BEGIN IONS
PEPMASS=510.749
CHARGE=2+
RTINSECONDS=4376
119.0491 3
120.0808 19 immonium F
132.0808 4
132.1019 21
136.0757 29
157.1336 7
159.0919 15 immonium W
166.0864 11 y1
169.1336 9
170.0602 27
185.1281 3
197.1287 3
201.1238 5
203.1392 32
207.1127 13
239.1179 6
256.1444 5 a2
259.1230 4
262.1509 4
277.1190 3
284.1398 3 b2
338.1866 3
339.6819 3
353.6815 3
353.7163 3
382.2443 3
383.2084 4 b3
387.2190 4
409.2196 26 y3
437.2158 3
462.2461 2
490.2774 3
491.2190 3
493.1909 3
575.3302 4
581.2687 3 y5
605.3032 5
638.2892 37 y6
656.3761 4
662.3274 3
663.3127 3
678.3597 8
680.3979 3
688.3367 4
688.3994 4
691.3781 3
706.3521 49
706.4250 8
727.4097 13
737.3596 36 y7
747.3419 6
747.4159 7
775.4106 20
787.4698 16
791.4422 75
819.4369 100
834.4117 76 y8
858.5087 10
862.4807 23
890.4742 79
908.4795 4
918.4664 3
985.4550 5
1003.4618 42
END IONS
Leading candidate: WPVGGDSRF [very strong]
PTMs: none
Elemental formula: C47H65N13O13
Monoisotopic mass: 1019.4825 Da
Matched intensity: 25%
Cleavages seen: 6 of 8
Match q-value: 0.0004
Source protein: Growth factor receptor-bound protein 7 (GRB7, Q14451)
Residues: 171-179
Protein's organism: Homo sapiens
Neutral mass: 1019.483 Da

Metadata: The material is from Homo sapiens. Conditions of this sample: material: primary tumor tissue (rectum); clinical group: rectum adenocarcinoma; extract: HLA class I peptides (W6/32 immunoprecipitation). There was no protease digestion in this experiment. Spectrometer: Orbitrap Ascend.